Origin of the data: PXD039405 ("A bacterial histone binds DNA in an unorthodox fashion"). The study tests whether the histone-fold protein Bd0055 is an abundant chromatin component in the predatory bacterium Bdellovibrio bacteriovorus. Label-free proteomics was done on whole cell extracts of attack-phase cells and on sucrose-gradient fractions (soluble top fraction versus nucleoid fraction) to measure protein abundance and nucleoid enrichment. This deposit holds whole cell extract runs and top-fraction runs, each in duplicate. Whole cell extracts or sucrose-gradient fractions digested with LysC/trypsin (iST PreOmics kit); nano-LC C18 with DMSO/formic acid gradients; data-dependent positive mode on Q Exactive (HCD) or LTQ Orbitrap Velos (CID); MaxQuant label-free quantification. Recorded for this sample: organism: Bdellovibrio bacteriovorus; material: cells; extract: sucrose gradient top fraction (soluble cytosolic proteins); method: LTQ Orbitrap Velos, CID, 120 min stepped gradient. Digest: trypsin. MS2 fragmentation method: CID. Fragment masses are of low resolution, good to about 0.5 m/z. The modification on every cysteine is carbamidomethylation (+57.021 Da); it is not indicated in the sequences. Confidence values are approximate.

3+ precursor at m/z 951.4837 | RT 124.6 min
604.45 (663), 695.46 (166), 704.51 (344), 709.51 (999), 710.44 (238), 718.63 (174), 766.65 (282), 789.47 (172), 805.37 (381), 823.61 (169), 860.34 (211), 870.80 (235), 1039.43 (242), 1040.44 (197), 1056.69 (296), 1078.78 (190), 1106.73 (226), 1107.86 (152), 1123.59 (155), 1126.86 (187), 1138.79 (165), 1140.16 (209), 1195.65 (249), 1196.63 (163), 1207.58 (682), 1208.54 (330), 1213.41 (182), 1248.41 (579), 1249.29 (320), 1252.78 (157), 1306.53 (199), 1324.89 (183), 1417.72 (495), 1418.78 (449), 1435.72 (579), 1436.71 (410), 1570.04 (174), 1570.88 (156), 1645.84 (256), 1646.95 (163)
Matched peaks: 604.45 -> y11^2, 709.51 -> y13^2, 718.63 -> b13^2, 805.37 -> y7, 823.61 -> b15^2, 870.80 -> y16^2, 1039.43 -> y9, 1040.44 -> y9+i, 1056.69 -> y19^2, 1207.58 -> y11, 1208.54 -> y11+i, 1213.41 -> y22^2, 1417.72 -> y13, 1418.78 -> y13+i, 1435.72 -> b13, 1436.71 -> b13+i, 1645.84 -> b15, 1646.95 -> b15+i
Rank 1: LANETLVEELHSVPLPASFGENMQAR (0.90)
Share of listed intensity explained: 59% | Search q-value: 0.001 | Protein: 3,4-dihydroxy-2-butanone 4-phosphate synthase (ribA, Q6MIV8) | Residues: 202-227